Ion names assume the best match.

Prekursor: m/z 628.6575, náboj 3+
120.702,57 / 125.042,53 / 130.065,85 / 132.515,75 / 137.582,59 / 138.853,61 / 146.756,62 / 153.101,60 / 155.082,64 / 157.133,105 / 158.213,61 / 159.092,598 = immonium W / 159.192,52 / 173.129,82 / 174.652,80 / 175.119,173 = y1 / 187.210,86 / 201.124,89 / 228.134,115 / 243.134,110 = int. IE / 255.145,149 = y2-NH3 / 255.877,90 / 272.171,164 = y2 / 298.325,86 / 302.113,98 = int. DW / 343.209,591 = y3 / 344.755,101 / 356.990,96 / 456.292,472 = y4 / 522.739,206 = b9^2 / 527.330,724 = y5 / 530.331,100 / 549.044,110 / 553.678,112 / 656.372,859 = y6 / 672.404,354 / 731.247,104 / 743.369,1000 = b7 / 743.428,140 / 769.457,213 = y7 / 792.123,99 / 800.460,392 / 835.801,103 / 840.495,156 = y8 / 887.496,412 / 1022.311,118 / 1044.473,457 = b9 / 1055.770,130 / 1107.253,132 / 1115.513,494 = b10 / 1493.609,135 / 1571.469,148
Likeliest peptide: ARLDTADWDAIEALAPR
Probability: 99%
Calculated monoisotopic mass: 1882.9537 Da
Bonds covered: 9 of 16
Protein: Cation-binding protein (THSYN_09065, A0A2K8U664)
Precursor neutral mass: 1882.951 Da

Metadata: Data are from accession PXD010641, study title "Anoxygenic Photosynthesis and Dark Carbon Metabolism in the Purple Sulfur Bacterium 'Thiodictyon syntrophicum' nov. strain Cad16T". The sample was prepared from Candidatus Thiodictyon syntrophicum str. Cad16. Conditions of this sample: strain: Cad16T; genome: GCA_002813775.1; material: cells from in situ dialysis bag culture; medium: autotrophic Pfennig's medium II; setting: Lake Cadagno chemocline, in situ. Digest: trypsin. Fragmentation: HCD; instrument: Q Exactive.